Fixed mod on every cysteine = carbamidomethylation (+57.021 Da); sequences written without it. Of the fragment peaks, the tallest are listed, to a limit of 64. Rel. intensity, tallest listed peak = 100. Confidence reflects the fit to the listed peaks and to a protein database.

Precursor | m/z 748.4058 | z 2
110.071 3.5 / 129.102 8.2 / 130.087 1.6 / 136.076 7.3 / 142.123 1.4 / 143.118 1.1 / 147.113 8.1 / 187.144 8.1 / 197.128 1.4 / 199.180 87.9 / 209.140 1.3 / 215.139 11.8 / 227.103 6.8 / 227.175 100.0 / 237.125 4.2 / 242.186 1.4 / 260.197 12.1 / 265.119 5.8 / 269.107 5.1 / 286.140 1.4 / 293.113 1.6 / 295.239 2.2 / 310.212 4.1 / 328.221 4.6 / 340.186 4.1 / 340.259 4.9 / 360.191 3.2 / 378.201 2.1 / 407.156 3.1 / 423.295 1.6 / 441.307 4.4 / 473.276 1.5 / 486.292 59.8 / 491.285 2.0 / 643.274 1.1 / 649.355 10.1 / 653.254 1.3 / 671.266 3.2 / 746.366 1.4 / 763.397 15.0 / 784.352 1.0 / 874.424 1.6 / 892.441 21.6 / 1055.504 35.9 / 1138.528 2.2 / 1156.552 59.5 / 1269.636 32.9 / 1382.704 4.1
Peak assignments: 147.113 [y_1], 260.197 [y_2], 486.292 [y_4], 649.355 [y_5], 763.397 [y_6], 892.441 [y_7], 1055.504 [y_8], 1156.552 [y_9], 1269.636 [y_10], 227.175 [b_2], 340.259 [b_3], 441.307 [b_4], 129.102 [y_1-H2O], 130.087 [y_1-NH3], 242.186 [y_2-H2O], 746.366 [y_6-NH3], 874.424 [y_7-H2O], 423.295 [b_4-H2O], 199.180 [a_2], 187.144 [internal IT-CO], 197.128 [internal IT-H2O], 215.139 [internal IT], 227.103 [internal PE], 237.125 [internal TY-CO], 265.119 [internal TY], 293.113 [internal YE], 310.212 [internal LIT-H2O], 328.221 [internal LIT], 340.186 [internal PEL], 360.191 [internal ITY-H2O], 378.201 [internal ITY], 407.156 [internal YEN], 491.285 [internal LITY], 136.076 [imm Y]
Leading candidate: ILITYENYPELK (0.99)
PTMs: none
Chemical formula: C71H110N14O21
Calculated mass: 1494.7970 Da
Intensity explained: 95%
Bond coverage: 9 of 11
Protein's organism: Nitrososphaera viennensis
Residues the ladder does not order: P9-E10

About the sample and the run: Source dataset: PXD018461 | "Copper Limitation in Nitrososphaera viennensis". This sample is of Nitrososphaera viennensis EN76 origin. Protease for the digest: trypsin. The experiment used Q Exactive Plus as its mass spectrometer. Multiply charged fragments may be listed at their singly charged m/z, since the data were charge-deconvoluted.